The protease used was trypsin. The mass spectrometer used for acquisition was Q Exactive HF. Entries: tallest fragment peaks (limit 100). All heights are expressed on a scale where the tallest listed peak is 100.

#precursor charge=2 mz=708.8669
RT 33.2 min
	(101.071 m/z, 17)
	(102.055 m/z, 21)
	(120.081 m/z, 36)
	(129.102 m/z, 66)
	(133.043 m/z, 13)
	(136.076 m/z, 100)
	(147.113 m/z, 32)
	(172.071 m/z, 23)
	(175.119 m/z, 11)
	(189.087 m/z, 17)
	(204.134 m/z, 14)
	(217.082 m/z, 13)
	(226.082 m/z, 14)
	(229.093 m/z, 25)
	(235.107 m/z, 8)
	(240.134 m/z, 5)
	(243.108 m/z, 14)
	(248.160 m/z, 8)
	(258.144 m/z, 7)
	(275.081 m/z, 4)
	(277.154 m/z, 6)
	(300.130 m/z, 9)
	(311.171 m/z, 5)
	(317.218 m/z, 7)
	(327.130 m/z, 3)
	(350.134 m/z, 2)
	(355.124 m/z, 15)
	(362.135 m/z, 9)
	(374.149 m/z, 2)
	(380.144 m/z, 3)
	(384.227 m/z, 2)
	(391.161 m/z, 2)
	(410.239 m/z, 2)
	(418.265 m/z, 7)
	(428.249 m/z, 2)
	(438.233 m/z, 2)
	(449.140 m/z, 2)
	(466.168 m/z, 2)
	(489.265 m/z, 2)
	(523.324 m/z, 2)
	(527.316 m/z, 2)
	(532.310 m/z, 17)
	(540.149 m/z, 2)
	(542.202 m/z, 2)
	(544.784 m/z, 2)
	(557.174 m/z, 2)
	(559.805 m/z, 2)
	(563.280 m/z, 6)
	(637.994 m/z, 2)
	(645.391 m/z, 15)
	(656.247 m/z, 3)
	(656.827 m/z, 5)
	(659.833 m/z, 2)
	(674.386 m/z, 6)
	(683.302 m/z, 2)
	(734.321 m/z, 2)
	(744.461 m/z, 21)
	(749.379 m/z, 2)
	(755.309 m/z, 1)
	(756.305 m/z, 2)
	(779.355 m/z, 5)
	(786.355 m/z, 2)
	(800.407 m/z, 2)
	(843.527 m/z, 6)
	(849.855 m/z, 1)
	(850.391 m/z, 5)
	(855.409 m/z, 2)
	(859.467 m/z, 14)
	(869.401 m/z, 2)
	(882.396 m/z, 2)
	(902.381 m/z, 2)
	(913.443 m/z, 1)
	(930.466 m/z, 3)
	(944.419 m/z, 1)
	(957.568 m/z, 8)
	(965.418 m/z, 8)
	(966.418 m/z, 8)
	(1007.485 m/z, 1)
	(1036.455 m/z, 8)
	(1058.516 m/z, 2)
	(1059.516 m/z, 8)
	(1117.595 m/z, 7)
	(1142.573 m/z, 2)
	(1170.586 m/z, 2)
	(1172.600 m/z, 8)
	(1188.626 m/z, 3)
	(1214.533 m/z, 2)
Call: NGGAC[+57.0215]NVVINTLGK 0.99
Modifications: carbamidomethylation on C5
Formula: C58H101N19O20S
Precursor mass error: +0.1 ppm
Bond coverage: 12 of 13
Protein: Polymeric immunoglobulin receptor (PIGR, P81265)
Protein positions: 275-288
Organism: Bos taurus
Precursor neutral mass: 1415.719 Da
Assigned peaks: 147.113 is y1 +K, 204.134 is y2 +G, 317.218 is y3 +L, 418.265 is y4 +T, 532.310 is y5 +N, 645.391 is y6 +I, 744.461 is y7 +V, 843.527 is y8 +V, 957.568 is y9 +N, 1117.595 is y10 +C[+57.0215], 172.071 is b2 +NG, 229.093 is b3 +G, 300.130 is b4 +A, 129.102 is y1-H2O, 557.174 is b6-NH3, 656.247 is b7-NH3, 755.309 is b8-NH3, 374.149 is int C[+57.0215]NV, 428.249 is int VINT, 133.043 is immonium C(cam)